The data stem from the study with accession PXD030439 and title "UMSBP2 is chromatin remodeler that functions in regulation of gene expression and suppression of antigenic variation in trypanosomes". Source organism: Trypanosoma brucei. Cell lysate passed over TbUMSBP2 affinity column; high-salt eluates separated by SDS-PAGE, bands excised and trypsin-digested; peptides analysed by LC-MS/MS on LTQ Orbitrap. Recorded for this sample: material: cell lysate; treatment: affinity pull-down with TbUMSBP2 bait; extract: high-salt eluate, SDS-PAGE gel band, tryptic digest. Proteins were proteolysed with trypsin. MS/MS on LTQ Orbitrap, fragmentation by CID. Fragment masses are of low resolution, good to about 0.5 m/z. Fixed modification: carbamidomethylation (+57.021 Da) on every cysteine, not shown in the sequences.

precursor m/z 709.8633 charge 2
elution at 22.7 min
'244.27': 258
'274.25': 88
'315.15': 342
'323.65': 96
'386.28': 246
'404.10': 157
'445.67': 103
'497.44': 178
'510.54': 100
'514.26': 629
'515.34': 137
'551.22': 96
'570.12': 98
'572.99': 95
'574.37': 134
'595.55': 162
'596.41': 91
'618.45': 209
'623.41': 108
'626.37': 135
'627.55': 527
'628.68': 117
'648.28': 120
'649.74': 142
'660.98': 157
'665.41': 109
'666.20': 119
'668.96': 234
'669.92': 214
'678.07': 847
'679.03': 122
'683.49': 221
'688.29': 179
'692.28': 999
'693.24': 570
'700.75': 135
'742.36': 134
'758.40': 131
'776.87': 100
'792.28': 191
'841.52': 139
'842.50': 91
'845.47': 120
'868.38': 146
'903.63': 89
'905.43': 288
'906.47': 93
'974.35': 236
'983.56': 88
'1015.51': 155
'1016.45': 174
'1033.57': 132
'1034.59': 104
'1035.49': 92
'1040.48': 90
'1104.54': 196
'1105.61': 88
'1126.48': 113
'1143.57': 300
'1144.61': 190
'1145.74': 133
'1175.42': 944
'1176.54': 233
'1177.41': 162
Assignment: M(ox)QQM(ox)QLLQAAPK (high)
Modifications: oxidation on M1 and oxidation on M4 | Molecular formula: C59H103N17O19S2 | Monoisotopic mass: 1417.7058 Da | Mass error: +4.4 ppm | Share of listed intensity explained: 44% | Cleavages seen: 8 of 11 | Measured neutral mass: 1417.712 Da | Residues whose order the peaks leave open: M1-Q2, Q5-L6, P11-K12
What each peak is:
1175.42,b10
514.26,y5
627.55,y6
315.15,y3
1143.57,y10
905.43,b7
244.27,y2
386.28,y4
1176.54,b10 isotope
1104.54,b9
792.28,b6
1144.61,y10 isotope
1016.45,b8-NH3
404.10,b3
1015.51,y9
868.38,y8
515.34,y5 isotope
700.75,precursor-H2O²⁺
1033.57,b8
628.68,y6 isotope
1034.59,b8 isotope
551.22,b4
906.47,b7 isotope
1105.61,b9 isotope